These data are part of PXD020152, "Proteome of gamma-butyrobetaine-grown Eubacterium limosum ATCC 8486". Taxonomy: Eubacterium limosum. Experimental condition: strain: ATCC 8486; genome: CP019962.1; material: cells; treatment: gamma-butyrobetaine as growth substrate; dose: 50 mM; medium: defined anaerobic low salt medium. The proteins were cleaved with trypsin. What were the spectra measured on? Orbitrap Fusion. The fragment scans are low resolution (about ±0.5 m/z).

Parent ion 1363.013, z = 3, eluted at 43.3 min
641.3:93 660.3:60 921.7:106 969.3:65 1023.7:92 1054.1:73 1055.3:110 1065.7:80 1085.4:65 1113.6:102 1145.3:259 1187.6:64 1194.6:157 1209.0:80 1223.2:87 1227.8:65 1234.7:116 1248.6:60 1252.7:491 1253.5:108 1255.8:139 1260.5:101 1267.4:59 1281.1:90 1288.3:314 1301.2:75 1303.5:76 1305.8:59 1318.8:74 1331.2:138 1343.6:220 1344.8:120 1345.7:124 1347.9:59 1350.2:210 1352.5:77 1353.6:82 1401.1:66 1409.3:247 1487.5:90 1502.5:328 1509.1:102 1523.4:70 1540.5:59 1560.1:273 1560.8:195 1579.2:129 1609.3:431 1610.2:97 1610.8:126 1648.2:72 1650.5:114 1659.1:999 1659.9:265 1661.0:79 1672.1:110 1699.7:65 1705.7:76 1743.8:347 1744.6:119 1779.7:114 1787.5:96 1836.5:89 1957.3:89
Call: EGDDLAGIVVDSVLEASQNEGFDLNDRDVVGITEAVVAR (prob. 0.90)
Modified residues: none; Chemical formula: C173H280N48O66; Calculated monoisotopic mass: 4086.0029 Da; Matched intensity: 49%; Bond coverage: 17 of 38; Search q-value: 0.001; Neutral mass: 4086.017 Da; Residues whose order the peaks leave open: E1-G2, D3-L5, G7-I8, S12-V13, L14-E15, N19-E20, G21-F22, D23-D28, V29-I32, T33-A38
Annotation:
  921.7 y17²⁺
  969.3 b10
  1023.7 y19²⁺
  1113.6 y11
  1145.3 y21²⁺
  1209.0 y22²⁺
  1252.7 y23²⁺
  1288.3 y24²⁺
  1301.2 y37³⁺
  1409.3 y26²⁺
  1502.5 y28²⁺
  1560.1 y29²⁺
  1609.3 y30²⁺
  1659.1 y31²⁺
  1672.1 b32²⁺
  1743.8 y33²⁺
  1779.7 y34²⁺
  1957.3 b38²⁺